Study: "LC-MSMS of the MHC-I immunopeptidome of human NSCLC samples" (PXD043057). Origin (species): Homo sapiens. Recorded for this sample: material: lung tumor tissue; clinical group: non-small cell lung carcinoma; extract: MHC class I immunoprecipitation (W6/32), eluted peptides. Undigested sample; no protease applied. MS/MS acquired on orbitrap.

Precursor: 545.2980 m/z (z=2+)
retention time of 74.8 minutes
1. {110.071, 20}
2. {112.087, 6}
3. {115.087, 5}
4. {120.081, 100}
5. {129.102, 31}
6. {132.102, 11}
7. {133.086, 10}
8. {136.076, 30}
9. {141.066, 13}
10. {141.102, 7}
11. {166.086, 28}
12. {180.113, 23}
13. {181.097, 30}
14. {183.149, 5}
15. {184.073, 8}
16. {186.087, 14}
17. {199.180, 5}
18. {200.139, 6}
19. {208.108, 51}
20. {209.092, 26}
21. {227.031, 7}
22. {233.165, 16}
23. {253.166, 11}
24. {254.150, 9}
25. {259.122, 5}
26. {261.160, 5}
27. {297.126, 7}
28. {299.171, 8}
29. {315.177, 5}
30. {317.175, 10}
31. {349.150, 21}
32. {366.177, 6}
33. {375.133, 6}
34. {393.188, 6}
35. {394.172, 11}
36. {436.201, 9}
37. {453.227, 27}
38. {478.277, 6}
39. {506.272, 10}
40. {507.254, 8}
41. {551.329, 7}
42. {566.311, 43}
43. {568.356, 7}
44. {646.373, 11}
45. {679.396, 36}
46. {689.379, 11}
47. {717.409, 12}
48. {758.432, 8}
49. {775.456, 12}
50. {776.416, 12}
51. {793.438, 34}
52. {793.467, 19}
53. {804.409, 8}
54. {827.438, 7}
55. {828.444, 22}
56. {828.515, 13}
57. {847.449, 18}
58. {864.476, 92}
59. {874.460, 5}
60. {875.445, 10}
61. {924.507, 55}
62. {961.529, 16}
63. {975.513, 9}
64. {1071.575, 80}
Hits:
1. QPANLLRMF	confident
Modified residues: none
Chemical formula: C49H80N14O12S
Monoisotopic mass: 1088.5801 Da
Source protein: Eukaryotic translation initiation factor 4 gamma 3 (EIF4G3, O43432)
Location: 1523-1531
Neutral mass: 1088.581 Da
Order taken from the database: none
Fragment assignments:
1. {110.071, 20} n/a
2. {112.087, 6} R-NH3 immonium
3. {115.087, 5} n/a
4. {120.081, 100} F immonium
5. {129.102, 31} n/a
6. {132.102, 11} n/a
7. {133.086, 10} n/a
8. {136.076, 30} n/a
9. {141.066, 13} n/a
10. {141.102, 7} n/a
11. {166.086, 28} y1
12. {180.113, 23} n/a
13. {181.097, 30} n/a
14. {183.149, 5} n/a
15. {184.073, 8} n/a
16. {186.087, 14} int(AN)
17. {199.180, 5} n/a
18. {200.139, 6} n/a
19. {208.108, 51} b2-H2O
20. {209.092, 26} b2-NH3
21. {227.031, 7} n/a
22. {233.165, 16} n/a
23. {253.166, 11} n/a
24. {254.150, 9} n/a
25. {259.122, 5} n/a
26. {261.160, 5} n/a
27. {297.126, 7} y2
28. {299.171, 8} int(ANL)
29. {315.177, 5} n/a
30. {317.175, 10} n/a
31. {349.150, 21} n/a
32. {366.177, 6} n/a
33. {375.133, 6} n/a
34. {393.188, 6} b4-H2O
35. {394.172, 11} b4-NH3
36. {436.201, 9} y3-NH3
37. {453.227, 27} y3
38. {478.277, 6} n/a
39. {506.272, 10} b5-H2O
40. {507.254, 8} b5-NH3
41. {551.329, 7} n/a
42. {566.311, 43} y4
43. {568.356, 7} n/a
44. {646.373, 11} n/a
45. {679.396, 36} y5
46. {689.379, 11} n/a
47. {717.409, 12} n/a
48. {758.432, 8} n/a
49. {775.456, 12} b7-H2O
50. {776.416, 12} y6-NH3
51. {793.438, 34} y6
52. {793.467, 19} b7
53. {804.409, 8} n/a
54. {827.438, 7} n/a
55. {828.444, 22} n/a
56. {828.515, 13} n/a
57. {847.449, 18} y7-NH3
58. {864.476, 92} y7
59. {874.460, 5} n/a
60. {875.445, 10} n/a
61. {924.507, 55} b8
62. {961.529, 16} y8
63. {975.513, 9} n/a
64. {1071.575, 80} n/a